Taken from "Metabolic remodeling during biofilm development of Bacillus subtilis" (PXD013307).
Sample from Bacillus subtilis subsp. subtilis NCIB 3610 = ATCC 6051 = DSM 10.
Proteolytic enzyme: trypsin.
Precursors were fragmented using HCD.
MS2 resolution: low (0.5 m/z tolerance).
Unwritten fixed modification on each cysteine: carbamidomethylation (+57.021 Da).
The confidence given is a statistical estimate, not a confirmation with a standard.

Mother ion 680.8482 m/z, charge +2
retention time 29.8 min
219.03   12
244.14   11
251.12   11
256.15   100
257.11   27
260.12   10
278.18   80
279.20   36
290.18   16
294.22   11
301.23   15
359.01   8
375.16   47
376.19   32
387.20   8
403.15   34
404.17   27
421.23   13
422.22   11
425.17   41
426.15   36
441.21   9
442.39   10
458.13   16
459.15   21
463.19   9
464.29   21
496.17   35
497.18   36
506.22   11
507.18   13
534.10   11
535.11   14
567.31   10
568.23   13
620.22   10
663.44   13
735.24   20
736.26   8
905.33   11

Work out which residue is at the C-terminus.
Lysine, symbol K.

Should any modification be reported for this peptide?
No modification to report.

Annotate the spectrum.
244.14 [y2] | 301.23 [y3] | 464.29 [y4] | 620.22 [y6] | 735.24 [y7] | 425.17 [y8 2+] | 905.33 [y9] | 567.31 [y11 2+] | 496.17 [b6-NH3] | 736.26 [y7 M+1]

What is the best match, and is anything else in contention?
#1 GAVNNGIDGVYGPK, 99%

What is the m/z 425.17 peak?
The peak at m/z 425.17 comes from y8 2+, that is, the last 8 residues (IDGVYGPK), charge 2+.

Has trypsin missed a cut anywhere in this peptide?
None were missed.